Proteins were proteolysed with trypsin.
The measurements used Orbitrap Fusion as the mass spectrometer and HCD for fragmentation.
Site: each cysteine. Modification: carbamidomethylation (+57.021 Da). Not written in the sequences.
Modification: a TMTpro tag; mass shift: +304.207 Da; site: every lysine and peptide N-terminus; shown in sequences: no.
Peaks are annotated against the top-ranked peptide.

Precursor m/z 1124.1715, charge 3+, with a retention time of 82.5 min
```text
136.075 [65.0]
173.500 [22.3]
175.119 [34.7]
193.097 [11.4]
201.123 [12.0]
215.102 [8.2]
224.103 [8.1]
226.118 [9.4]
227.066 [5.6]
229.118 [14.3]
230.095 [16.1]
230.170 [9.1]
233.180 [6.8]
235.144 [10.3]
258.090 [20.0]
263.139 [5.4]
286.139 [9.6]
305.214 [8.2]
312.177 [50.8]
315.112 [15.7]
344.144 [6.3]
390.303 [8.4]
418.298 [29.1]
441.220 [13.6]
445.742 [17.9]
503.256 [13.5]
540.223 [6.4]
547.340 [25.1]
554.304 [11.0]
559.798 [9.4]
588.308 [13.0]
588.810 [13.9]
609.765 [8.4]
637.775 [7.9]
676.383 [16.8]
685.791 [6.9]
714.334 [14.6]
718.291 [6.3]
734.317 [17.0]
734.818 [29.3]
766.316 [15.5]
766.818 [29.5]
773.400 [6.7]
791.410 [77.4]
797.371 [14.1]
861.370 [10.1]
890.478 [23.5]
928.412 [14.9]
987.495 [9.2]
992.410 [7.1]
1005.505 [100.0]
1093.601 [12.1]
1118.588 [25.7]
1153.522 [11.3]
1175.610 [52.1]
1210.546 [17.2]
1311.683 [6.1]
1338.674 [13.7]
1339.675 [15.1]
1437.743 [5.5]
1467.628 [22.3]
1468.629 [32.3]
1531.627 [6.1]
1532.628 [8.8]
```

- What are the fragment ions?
  y1 +R (175.119); y2 +H (312.177); y3 +E (441.220); y4 +L (554.304); y5 +C (714.334); y6 +M(+15.99) (861.370); y7 +M (992.410); y10++ +GPQ (637.775); y12 +PC (1531.627); y12++ (766.316); b1 +L (418.298); b2 +E (547.340); b3 +E (676.383); b4 +D (791.410); b5 +V (890.478); b6 +D (1005.505); b7 +L (1118.588); b8 +G (1175.610); b9 +Y (1338.674); b10 +V (1437.743); y6-CH4SO (797.371); y7-CH4SO (928.412); y9-CH4SO (1153.522); y10-CH4SO (1210.546); y12-CH4SO (1467.628); y12-CH4SO++ (734.317); b4-H2O (773.400); b6-H2O (987.495); a1 (390.303); int(DL-CO) (201.123); int(DV) (215.102); int(PQ) (226.118); int(DL) (229.118); int(PC-CO) (230.095); int(YV-CO) (235.144); int(PC) (258.090); int(YV) (263.139); int(DLG) (286.139); int(PCG) (315.112); int(EDV) (344.144); int(CLEH) (540.223); imm. Y (136.075); cleaved tag (305.214); y12-CH4SO++ M+1 (734.818); b9 M+1 (1339.675); y12-CH4SO M+1 (1468.629); y12 M+1 (1532.628)

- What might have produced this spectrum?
    LEEDVDLGYVEDGTPCGPQMM(+15.99)CLEHR, 95%

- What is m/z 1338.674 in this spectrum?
  m/z 1338.674: b9, the first 9 residues (LEEDVDLGY), charge 1+.